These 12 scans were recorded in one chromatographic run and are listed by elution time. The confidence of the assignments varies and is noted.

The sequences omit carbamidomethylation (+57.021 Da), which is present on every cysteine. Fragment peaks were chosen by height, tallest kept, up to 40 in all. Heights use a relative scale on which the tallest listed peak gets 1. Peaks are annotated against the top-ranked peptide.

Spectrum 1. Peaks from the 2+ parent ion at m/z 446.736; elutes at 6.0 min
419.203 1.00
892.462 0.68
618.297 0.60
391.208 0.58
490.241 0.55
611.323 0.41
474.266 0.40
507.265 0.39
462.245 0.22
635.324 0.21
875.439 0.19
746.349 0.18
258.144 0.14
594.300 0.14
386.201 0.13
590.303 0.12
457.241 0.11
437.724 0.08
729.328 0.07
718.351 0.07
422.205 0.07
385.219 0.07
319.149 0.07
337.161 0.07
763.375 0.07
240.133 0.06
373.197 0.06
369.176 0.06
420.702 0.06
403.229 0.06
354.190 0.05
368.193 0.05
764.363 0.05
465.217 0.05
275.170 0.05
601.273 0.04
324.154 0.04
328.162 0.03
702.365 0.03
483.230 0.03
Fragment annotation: [(258.144, "y2-NH3"), (275.170, "y2"), (328.162, "int(AQQ)"), (337.161, "int(HAQ)"), (385.219, "y3-H2O"), (386.201, "y3-NH3"), (391.208, "a4"), (403.229, "y3"), (419.203, "b4"), (437.724, "precursor-H2O^2+"), (457.241, "y4-NH3"), (462.245, "a5"), (465.217, "int(HAQQ)"), (474.266, "y4"), (490.241, "b5"), (590.303, "a6"), (594.300, "y5-NH3"), (601.273, "b6-NH3"), (611.323, "y5"), (618.297, "b6"), (729.328, "b7-NH3"), (746.349, "b7"), (892.462, "precursor")]
Suggested sequence: [Glu->pyro-Glu]-EGIHAQQK, probability 0.70

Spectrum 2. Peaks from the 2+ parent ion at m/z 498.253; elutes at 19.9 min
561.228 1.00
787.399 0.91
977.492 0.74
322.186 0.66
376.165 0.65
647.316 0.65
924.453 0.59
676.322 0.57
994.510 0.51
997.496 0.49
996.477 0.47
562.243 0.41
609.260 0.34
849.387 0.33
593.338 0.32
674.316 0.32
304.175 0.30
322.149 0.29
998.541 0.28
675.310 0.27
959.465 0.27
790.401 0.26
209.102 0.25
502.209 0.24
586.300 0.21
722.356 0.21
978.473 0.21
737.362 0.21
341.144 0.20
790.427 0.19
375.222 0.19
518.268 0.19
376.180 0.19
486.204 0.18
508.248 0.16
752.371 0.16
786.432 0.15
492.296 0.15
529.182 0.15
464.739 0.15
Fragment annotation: [(209.102, "b2"), (304.175, "b3-H2O"), (322.186, "b3"), (486.204, "y4-H2O"), (492.296, "b5"), (561.228, "y5"), (674.316, "y6"), (752.371, "b7"), (787.399, "y7"), (849.387, "b8"), (924.453, "y8")]
Suggested sequence: AHILGEMN[Ammonia-loss]K, probability 0.75

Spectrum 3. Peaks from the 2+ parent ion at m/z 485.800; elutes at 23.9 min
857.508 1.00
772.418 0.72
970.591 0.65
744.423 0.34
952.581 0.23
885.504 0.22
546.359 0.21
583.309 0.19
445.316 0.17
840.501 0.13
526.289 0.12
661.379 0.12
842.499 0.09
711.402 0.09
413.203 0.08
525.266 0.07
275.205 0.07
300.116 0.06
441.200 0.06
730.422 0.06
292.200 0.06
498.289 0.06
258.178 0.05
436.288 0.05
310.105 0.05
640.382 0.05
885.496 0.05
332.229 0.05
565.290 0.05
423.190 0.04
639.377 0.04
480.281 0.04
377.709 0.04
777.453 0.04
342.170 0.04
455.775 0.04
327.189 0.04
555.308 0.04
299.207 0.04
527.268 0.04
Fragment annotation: [(258.178, "y2-NH3"), (275.205, "y2"), (292.200, "b3-H2O"), (299.207, "int(LGK)"), (300.116, "int(T[Dehydrated]DT)"), (332.229, "y3"), (413.203, "int(LT[Dehydrated]DT)"), (445.316, "y4"), (498.289, "a5"), (526.289, "b5"), (546.359, "y5"), (639.377, "b6"), (661.379, "y6"), (744.423, "y7"), (857.508, "y8"), (970.591, "precursor")]
Suggested sequence: LLT[Dehydrated]DTLGKK, probability 0.90

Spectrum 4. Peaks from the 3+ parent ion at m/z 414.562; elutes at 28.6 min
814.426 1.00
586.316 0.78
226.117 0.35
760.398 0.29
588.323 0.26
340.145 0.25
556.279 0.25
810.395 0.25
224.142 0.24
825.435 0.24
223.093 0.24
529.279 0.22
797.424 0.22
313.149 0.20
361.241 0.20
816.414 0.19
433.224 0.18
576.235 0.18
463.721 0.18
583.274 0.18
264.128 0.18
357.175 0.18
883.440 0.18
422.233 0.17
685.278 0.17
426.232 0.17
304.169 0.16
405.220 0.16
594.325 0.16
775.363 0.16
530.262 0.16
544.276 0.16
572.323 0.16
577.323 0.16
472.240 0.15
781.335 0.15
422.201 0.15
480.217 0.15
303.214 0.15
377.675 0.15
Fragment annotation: [(361.241, "y3"), (472.240, "int(LDKD)"), (529.279, "y9^2+"), (586.316, "y5"), (814.426, "y7")]
Suggested sequence: ALDKDLE[Dehydrated]NTLK, probability 0.15; or ALDKDLENT[Dehydrated]LK, probability 0.10

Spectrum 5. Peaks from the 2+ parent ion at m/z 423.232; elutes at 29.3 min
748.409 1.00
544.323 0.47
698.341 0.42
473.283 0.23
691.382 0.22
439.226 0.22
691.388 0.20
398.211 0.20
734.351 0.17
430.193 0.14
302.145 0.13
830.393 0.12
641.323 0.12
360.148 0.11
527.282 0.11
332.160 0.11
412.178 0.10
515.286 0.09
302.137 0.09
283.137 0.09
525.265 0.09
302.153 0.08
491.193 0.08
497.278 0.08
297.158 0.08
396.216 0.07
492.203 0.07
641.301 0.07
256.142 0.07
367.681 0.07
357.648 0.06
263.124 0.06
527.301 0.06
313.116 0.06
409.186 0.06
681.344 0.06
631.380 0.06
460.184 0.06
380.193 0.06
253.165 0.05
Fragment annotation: [(302.153, "b3"), (473.283, "y4"), (527.301, "y5-NH3"), (544.323, "y5"), (691.388, "y6"), (748.409, "y7")]
Suggested sequence: PGFAGQLR, probability 0.98

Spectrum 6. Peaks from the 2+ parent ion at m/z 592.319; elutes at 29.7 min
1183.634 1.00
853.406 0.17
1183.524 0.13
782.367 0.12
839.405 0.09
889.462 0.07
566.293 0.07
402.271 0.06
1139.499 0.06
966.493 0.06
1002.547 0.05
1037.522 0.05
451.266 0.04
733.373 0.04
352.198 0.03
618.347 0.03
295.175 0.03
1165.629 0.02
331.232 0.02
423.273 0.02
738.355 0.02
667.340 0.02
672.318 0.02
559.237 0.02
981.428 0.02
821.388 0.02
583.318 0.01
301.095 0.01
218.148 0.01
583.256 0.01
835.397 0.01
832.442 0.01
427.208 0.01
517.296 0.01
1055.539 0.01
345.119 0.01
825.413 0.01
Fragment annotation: none
Suggested sequence: not identified

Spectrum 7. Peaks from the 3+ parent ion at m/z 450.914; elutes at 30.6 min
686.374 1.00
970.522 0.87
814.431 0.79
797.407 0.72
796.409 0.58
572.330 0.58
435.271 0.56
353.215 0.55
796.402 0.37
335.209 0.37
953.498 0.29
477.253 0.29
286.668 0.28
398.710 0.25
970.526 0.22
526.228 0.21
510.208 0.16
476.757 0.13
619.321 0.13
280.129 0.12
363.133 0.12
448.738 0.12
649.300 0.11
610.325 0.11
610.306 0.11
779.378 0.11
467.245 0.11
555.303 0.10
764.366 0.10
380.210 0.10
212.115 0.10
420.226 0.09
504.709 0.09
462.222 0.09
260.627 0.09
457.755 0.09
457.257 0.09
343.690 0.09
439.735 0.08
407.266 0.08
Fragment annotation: [(286.668, "y4^2+"), (343.690, "y5^2+"), (420.226, "b5-H2O"), (435.271, "y3"), (448.738, "y7-NH3^2+"), (457.257, "y7^2+"), (457.755, "y7^2+ 13C"), (477.253, "y8-NH3^2+"), (555.303, "y4-NH3"), (572.330, "y4"), (619.321, "y11^2+"), (686.374, "y5"), (797.407, "y6-NH3"), (814.431, "y6"), (953.498, "y8-NH3"), (970.522, "y8")]
Suggested sequence: LN[Ammonia-loss]GIGVQNHFIR, probability 0.55; or LNGIGVQ[Ammonia-loss]NHFIR, probability 0.05

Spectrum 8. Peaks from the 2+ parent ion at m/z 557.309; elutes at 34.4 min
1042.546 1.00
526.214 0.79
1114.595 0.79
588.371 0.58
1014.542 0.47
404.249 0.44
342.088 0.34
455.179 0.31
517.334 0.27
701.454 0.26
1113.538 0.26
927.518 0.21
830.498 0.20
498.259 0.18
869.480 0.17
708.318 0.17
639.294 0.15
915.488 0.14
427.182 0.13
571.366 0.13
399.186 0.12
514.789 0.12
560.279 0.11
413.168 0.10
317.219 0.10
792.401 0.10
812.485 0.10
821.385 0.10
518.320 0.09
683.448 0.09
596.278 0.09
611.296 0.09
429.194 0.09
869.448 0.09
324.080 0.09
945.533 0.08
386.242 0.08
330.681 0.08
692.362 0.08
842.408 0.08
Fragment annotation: [(317.219, "y3"), (386.242, "y4-H2O"), (404.249, "y4"), (413.168, "b4"), (427.182, "int(S[Dehydrated]DEI)"), (517.334, "y5"), (588.371, "y6"), (683.448, "y7-H2O"), (692.362, "b7-H2O"), (701.454, "y7"), (812.485, "y8-H2O"), (830.498, "y8"), (927.518, "y9-H2O"), (945.533, "y9"), (1014.542, "y10")]
Suggested sequence: VS[Dehydrated]DEIALSIGK, probability 0.45; or VSD[Dehydrated]EIALSIGK, probability 0.45

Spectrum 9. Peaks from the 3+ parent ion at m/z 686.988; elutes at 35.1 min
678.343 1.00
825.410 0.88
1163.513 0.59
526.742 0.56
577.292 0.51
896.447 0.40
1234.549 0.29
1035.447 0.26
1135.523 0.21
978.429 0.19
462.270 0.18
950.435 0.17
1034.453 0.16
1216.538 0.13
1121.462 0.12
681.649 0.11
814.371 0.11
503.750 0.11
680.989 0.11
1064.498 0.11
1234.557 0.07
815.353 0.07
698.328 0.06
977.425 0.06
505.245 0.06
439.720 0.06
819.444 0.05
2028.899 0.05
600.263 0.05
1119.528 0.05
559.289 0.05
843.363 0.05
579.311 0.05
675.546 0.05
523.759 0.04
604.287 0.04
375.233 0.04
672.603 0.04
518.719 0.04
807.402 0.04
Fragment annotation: [(375.233, "y3"), (439.720, "y8-H2O^2+"), (462.270, "y4"), (503.750, "y9-H2O^2+"), (559.289, "y5-H2O"), (577.292, "y5"), (678.343, "y6"), (680.989, "precursor-H2O^3+"), (807.402, "y7-H2O"), (825.410, "y7"), (896.447, "y8"), (950.435, "a9"), (978.429, "b9"), (1035.447, "b10"), (1064.498, "y10-NH3"), (1135.523, "a11"), (1163.513, "b11"), (1216.538, "b12-H2O"), (1234.549, "b12")]
Suggested sequence: IDFHGSTGYGQAFTDSISR, probability 0.99

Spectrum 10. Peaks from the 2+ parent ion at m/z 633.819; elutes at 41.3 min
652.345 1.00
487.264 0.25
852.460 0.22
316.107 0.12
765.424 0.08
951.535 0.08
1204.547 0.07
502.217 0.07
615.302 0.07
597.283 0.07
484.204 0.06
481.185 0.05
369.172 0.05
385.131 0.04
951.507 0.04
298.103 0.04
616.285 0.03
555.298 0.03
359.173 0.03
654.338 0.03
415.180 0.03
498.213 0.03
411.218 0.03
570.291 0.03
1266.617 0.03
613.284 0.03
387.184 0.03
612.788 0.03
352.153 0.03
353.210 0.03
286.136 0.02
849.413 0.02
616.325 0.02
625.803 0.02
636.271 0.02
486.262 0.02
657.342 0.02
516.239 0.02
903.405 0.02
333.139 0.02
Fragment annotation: [(298.103, "b3-H2O"), (359.173, "int(PGFG)"), (415.180, "b4"), (484.204, "b5-H2O"), (487.264, "int(PGFGK)"), (502.217, "b5"), (555.298, "y5"), (597.283, "b6-H2O"), (615.302, "b6"), (652.345, "y6"), (765.424, "y7"), (852.460, "y8"), (951.535, "y9")]
Suggested sequence: GEEVSIPGFGKF, probability 0.90

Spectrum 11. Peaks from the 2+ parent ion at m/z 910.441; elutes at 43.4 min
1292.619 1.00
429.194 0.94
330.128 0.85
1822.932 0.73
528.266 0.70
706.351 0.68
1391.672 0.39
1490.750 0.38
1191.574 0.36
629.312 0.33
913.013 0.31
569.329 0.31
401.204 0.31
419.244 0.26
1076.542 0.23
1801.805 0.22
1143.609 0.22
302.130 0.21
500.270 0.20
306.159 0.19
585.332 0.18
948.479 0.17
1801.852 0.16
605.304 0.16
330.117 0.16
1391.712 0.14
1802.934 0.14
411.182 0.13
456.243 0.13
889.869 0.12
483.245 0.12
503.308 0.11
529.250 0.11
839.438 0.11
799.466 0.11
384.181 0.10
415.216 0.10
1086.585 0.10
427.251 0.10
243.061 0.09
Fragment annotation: [(302.130, "a3"), (306.159, "y2"), (330.128, "b3"), (401.204, "a4"), (411.182, "b4-H2O"), (415.216, "int(VVTD)"), (419.244, "y3"), (429.194, "b4"), (500.270, "a5"), (528.266, "b5"), (605.304, "y5"), (629.312, "b6"), (706.351, "y6"), (948.479, "y8"), (1076.542, "y9"), (1191.574, "y10"), (1292.619, "y11"), (1391.672, "y12"), (1490.750, "y13")]
Suggested sequence: N[Deamidated]DVVVTDQELTDAIMR, probability 0.95

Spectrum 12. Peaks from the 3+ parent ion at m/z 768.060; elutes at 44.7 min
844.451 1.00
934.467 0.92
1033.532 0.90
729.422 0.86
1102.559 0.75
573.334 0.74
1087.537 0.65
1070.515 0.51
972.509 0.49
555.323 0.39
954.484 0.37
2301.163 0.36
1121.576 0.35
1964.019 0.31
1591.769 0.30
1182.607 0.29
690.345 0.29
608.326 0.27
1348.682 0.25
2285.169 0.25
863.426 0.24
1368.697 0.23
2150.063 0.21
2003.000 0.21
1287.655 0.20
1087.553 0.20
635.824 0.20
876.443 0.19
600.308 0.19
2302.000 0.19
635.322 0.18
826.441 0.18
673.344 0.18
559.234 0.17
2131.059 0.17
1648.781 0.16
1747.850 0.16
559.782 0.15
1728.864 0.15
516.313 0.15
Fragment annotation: none
Suggested sequence: no confident match

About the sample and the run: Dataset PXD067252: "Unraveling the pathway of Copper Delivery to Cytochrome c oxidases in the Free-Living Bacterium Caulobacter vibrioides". Species sampled: Caulobacter vibrioides NA1000. Digestion protease: trypsin. Which instrument? timsTOF Pro.